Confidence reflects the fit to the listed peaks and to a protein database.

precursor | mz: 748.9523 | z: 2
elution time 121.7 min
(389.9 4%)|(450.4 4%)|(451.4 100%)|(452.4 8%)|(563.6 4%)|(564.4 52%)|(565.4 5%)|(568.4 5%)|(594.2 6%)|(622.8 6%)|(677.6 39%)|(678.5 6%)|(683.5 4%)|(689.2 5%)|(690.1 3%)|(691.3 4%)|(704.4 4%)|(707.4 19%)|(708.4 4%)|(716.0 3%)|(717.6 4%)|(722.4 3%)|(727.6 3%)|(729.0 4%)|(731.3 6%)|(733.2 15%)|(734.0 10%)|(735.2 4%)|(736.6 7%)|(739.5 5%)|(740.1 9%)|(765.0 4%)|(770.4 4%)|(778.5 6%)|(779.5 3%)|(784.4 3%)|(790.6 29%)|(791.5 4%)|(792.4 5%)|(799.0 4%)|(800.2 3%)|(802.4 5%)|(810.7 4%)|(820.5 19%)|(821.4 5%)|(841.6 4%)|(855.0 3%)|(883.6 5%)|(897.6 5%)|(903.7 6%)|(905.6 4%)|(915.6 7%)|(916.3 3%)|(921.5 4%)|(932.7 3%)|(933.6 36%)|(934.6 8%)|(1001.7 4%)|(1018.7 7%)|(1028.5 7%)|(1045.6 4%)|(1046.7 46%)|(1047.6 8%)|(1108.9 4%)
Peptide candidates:
#1 YSDIDIILLK(tmtpro), 99%
Modified residues: a TMTpro tag on K10
Elemental formula: C64[13C]7H118N12[15N]2O20
Theoretical neutral mass: 1495.8822 Da
Intensity explained: 70%
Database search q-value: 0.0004
Measured neutral mass: 1495.890 Da
Labelled peaks:
(389.9 4%) none|(450.4 4%) none|(451.4 100%) y1|(452.4 8%) none|(563.6 4%) none|(564.4 52%) y2|(565.4 5%) y2 isotope|(568.4 5%) none|(594.2 6%) b5|(622.8 6%) none|(677.6 39%) y3|(678.5 6%) y3 isotope|(683.5 4%) none|(689.2 5%) none|(690.1 3%) none|(691.3 4%) none|(704.4 4%) none|(707.4 19%) b6|(708.4 4%) b6 isotope|(716.0 3%) none|(717.6 4%) none|(722.4 3%) none|(727.6 3%) none|(729.0 4%) none|(731.3 6%) none|(733.2 15%) none|(734.0 10%) none|(735.2 4%) none|(736.6 7%) none|(739.5 5%) none|(740.1 9%) prec-18(2+)|(765.0 4%) none|(770.4 4%) none|(778.5 6%) none|(779.5 3%) none|(784.4 3%) none|(790.6 29%) y4|(791.5 4%) y4 isotope|(792.4 5%) none|(799.0 4%) none|(800.2 3%) none|(802.4 5%) b7-18|(810.7 4%) none|(820.5 19%) b7|(821.4 5%) b7 isotope|(841.6 4%) none|(855.0 3%) none|(883.6 5%) none|(897.6 5%) none|(903.7 6%) y5|(905.6 4%) a8|(915.6 7%) b8-18|(916.3 3%) none|(921.5 4%) none|(932.7 3%) none|(933.6 36%) b8|(934.6 8%) b8 isotope|(1001.7 4%) y6-17|(1018.7 7%) y6|(1028.5 7%) b9-18|(1045.6 4%) none|(1046.7 46%) b9|(1047.6 8%) b9 isotope|(1108.9 4%) none

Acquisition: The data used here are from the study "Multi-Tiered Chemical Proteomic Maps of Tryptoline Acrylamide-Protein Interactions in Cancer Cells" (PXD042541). The sample is from Homo sapiens. Sample conditions: strain: Ramos; material: cells. Proteins were cut into peptides with trypsin. Fragmentation | CID. The fragment scans are low resolution (about ±0.5 m/z).